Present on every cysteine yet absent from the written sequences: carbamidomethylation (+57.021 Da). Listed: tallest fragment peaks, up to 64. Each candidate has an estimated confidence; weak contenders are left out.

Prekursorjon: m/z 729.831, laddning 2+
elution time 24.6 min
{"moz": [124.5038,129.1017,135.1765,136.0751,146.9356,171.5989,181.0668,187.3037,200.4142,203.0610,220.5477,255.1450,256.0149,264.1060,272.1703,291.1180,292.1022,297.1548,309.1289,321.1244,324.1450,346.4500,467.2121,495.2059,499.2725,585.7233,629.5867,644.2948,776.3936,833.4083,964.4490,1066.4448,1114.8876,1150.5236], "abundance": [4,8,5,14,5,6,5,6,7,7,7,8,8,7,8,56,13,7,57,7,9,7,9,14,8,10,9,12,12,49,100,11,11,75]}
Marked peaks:
y2-17 255.1450
y2 272.1703
b3-18 291.1180
b3-17 292.1022
b3 309.1289
internal HW 324.1450
a4 467.2121
b4 495.2059
y12^2 644.2948
y8 776.3936
y9 833.4083
y10 964.4490
y11 1150.5236
Proposed peptides:
#1 GNHWMGSSVSGSPR	0.90
Chemical formula: C60H91N21O20S; Monoisotopic mass: 1457.6470 Da; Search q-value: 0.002; Source protein: Nucleoporin POM152 (POM152, P39685); Location: 14-27; Protein's organism: Saccharomyces cerevisiae; Order not fixed by the main ion series: G1-N2, S7-S12, P13-R14

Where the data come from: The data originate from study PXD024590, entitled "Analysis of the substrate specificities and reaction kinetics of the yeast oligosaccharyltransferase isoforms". Origin (species): Saccharomyces cerevisiae. Immunopurified OST complexes (Ost4-1D4 tag) digested by FASP with trypsin; for site occupancy, peptides deglycosylated with EndoH; C18 ZipTip desalting; nanoLC C18 on Q Exactive, HCD data-dependent MS/MS (400–2000 m/z for occupancy, 800–2000 m/z for glycoprofiling). Proteolytic enzyme: trypsin. The spectra come from Q Exactive, and fragmentation was by HCD.